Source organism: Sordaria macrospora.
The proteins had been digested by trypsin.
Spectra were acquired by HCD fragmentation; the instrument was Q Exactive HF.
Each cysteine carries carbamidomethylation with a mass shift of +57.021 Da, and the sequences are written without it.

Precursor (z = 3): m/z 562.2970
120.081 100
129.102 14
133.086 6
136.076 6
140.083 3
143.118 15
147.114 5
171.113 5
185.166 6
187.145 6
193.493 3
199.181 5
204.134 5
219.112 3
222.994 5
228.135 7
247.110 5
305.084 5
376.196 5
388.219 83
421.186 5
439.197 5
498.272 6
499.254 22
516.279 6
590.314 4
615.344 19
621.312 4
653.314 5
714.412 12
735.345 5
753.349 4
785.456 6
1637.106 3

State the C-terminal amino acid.
Lysine, symbol K.

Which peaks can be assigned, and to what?
147.114 (y1 +K), 388.219 (y4 +PGS), 516.279 (y5 +Q), 615.344 (y6 +V), 714.412 (y7 +V), 785.456 (y8 +A), 439.197 (b3 +QYF), 753.349 (b7), 129.102 (y1-18), 498.272 (y5-18), 499.254 (y5-17), 421.186 (b3-18), 621.312 (b5-18), 735.345 (b7-18), 143.118 (internal-AV-28), 171.113 (internal-AV), 219.112 (internal-FA), 228.135 (internal-VQ), 120.081 (Imm-F), 136.076 (Imm-Y)

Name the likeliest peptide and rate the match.
QYFLSGGFAVVQPGSK
Certainty: very strong, 99%

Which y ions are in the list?
y1, y4, y5, y6, y7 and y8.

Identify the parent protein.
ATP synthase subunit delta, mitochondrial (SMACR_12083, A0A8S8ZKS3), residues 89 to 104.

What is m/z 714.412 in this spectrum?
That's y7 at m/z 714.412, in other words the last 7 residues (VVQPGSK), charge 1+.